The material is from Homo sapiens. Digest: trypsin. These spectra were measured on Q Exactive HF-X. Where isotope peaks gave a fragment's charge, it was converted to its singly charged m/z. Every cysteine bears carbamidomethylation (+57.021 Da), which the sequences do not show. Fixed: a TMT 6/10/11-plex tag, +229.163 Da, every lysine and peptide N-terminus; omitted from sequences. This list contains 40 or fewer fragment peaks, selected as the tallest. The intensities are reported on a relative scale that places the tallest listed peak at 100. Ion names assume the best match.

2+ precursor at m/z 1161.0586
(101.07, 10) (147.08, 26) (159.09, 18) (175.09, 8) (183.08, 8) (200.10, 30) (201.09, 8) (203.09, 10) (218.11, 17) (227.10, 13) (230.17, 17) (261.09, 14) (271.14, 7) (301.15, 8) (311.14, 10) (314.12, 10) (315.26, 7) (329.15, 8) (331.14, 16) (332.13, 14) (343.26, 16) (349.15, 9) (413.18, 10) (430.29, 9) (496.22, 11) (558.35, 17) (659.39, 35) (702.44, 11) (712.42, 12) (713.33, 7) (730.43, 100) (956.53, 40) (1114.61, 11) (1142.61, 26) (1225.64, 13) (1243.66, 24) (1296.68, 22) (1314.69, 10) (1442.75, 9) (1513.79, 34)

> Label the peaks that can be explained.
147.08: y1 +Q | 218.11: y2 +A | 349.15: y3 +M | 343.26: b1 +I | 430.29: b2 +S | 558.35: b3 +Q | 659.39: b4 +T | 730.43: b5 +A | 956.53: b7 +PE | 1142.61: b8 +W | 1243.66: b9 +T | 1314.69: b10 +A | 1442.75: b11 +Q | 1513.79: b12 +A | 200.10: y2-H2O | 201.09: y2-NH3 | 331.14: y3-H2O | 332.13: y3-NH3 | 712.42: b5-H2O | 1225.64: b9-H2O | 1296.68: b10-H2O | 315.26: a1 | 702.44: a5 | 1114.61: a8 | 175.09: AM-CO internal | 203.09: AM internal | 227.10: PE internal | 261.09: ME internal | 271.14: AQA internal | 301.15: QTA internal | 311.14: EAQ-H2O internal | 329.15: EAQ internal | 413.18: PEW internal | 713.33: PEWTAQ internal | 101.07: imm(Q) | 159.09: imm(W) | 230.17: intact tag

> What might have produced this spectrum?
* ISQTAPEWTAQAMEAQMAQ (prob. 99%)

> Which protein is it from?
COP9 signalosome complex subunit 4 (COPS4, Q9BT78), residues 388 to 406.

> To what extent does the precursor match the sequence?
The calculated value is m/z 1161.0588, and the resulting error is -0.2 ppm.

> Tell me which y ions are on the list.
y1, y2 and y3.

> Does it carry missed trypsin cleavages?
Count: 0.